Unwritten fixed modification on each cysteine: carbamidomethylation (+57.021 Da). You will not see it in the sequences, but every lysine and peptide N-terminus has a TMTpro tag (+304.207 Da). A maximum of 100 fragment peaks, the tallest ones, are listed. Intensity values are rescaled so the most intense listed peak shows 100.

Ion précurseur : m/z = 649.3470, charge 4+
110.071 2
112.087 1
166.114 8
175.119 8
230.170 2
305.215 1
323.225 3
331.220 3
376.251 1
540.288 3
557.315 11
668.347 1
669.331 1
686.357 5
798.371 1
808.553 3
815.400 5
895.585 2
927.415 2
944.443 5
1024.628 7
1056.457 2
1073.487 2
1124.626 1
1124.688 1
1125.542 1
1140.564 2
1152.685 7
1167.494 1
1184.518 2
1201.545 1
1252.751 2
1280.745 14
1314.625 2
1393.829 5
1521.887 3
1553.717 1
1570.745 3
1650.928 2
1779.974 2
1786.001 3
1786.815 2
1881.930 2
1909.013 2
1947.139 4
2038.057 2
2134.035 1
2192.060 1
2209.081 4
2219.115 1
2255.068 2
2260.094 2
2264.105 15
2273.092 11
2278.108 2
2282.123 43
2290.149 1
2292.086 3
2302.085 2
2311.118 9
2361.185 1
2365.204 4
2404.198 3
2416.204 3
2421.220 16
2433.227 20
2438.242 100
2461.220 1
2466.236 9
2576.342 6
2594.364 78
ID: AKSEQQLQEEEEPERR 99%
Formula: C96[13C]14H182N28[15N]4O39
Monoisotopic mass: 2593.3593 Da
Error: -0.2 ppm
Share of listed intensity explained: 42%
Bonds covered: 14 of 15
Taxon: Rattus norvegicus
Neutral mass: 2593.359 Da
Order taken from the database: P13-E14
Annotated peaks: immonium R-NH3 (112.087), y2²⁺ (166.114), y1 (175.119), whole tag (305.215), y2 (331.220), b1 (376.251), y4-NH3 (540.288), y4 (557.315), y5-H2O (668.347), y5-NH3 (669.331), y5 (686.357), y6-NH3 (798.371), b2 (808.553), y6 (815.400), b3 (895.585), y7-NH3 (927.415), y7 (944.443), b4 (1024.628), y8-NH3 (1056.457), y8 (1073.487), a5 (1124.688), b5 (1152.685), y9-NH3 (1184.518), y9 (1201.545), a6 (1252.751), b6 (1280.745), y10 (1314.625), b7 (1393.829), b8 (1521.887), y12-NH3 (1553.717), y12 (1570.745), b9 (1650.928), b10 (1779.974), y14 (1786.815), b11 (1909.013), b12 (2038.057), y15 (2219.115), precursor (2594.364)

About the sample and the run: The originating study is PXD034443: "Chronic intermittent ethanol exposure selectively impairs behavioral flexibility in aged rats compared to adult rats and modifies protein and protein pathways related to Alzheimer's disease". The sample originates from Rattus norvegicus. Conditions of this sample: material: hippocampus; time: young adult (8 weeks old at start); tmt mix: ethanol gavage and water gavage rats; fraction: 17. The proteins had been digested by trypsin. For these measurements the instrument was Q Exactive HF.